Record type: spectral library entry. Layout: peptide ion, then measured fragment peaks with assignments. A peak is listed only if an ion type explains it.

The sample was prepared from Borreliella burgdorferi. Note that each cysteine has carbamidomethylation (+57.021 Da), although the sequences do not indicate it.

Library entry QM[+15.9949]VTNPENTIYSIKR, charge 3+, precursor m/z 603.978
peak 136.0759 / 12 "imm. Y"
peak 175.1192 / 15 "y1"
peak 187.1443 / 53 "internal TI-CO"
peak 199.1079 / 9 "internal PE-CO"
peak 215.1393 / 15 "internal TI"
peak 227.1030 / 14 "internal PE"
peak 259.0752 / 30 "b2-NH3"
peak 276.1017 / 7 "b2"
peak 341.1464 / 13 "internal NPE"
peak 358.1444 / 9 "b3-NH3"
peak 459.1925 / 9 "b4-NH3"
peak 503.3312 / 22 "y4"
peak 572.2512 / 37 "b5-H2O"
peak 573.2454 / 9 "b5-H2O M+1"
peak 590.2618 / 33 "b5"
peak 602.3270 / 10 "y10-NH3 2+"
peak 610.8369 / 34 "y10 2+"
peak 623.3107 / 8 "b6-CH4SO"
peak 666.3951 / 100 "y5"
peak 667.8589 / 8 "y11 2+"
peak 779.4792 / 34 "y6"
peak 816.3572 / 8 "b7"
peak 880.5271 / 28 "y7"
peak 976.5598 / 8 "y8-H2O"
peak 977.5474 / 12 "y8-NH3"
peak 994.5706 / 61 "y8"
peak 1123.6119 / 10 "y9"
peak 1220.6652 / 16 "y10"
Est. probability: 99%

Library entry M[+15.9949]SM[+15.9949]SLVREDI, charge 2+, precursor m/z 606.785
peak 86.0964 / 80 "imm. L/I"
peak 207.0793 / 21 "a2"
peak 235.0742 / 29 "b2"
peak 348.1562 / 15 "internal M[+15.9949]SL"
peak 524.2595 / 13 "y9-H2O 2+"
peak 532.2723 / 51 "y4"
peak 631.3403 / 58 "y5"
peak 744.4247 / 40 "y6"
peak 813.4451 / 20 "y7-H2O"
peak 831.4558 / 100 "y7"
peak 914.4935 / 38 "y8-CH4SO"
peak 978.4937 / 21 "y8"
peak 1001.5219 / 21 "y9-CH4SO"
peak 1065.5221 / 22 "y9"
Est. probability: 99%

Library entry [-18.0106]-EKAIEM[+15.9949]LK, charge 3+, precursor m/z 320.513
peak 84.0445 / 23 "a1"
peak 84.0809 / 51 "imm. K-NH3"
peak 86.0965 / 100 "imm. L/I"
peak 102.0550 / 21 "imm. E"
peak 129.1023 / 68 "y1-H2O"
peak 130.0863 / 24 "y1-NH3"
peak 147.1129 / 35 "y1"
peak 222.1238 / 18 "b2-H2O"
peak 240.1345 / 41 "b2"
peak 260.1972 / 17 "y2"
peak 283.1768 / 7 "a3"
peak 293.1613 / 26 "b3-H2O"
peak 311.1720 / 53 "b3"
peak 343.2350 / 5 "y3-CH4SO"
peak 396.2614 / 10 "a4"
peak 407.2330 / 9 "y3"
peak 424.2561 / 7 "b4"
peak 472.2779 / 11 "y4-CH4SO"
peak 518.2656 / 14 "y4-H2O"
peak 536.2758 / 5 "y4"
Est. probability: 99%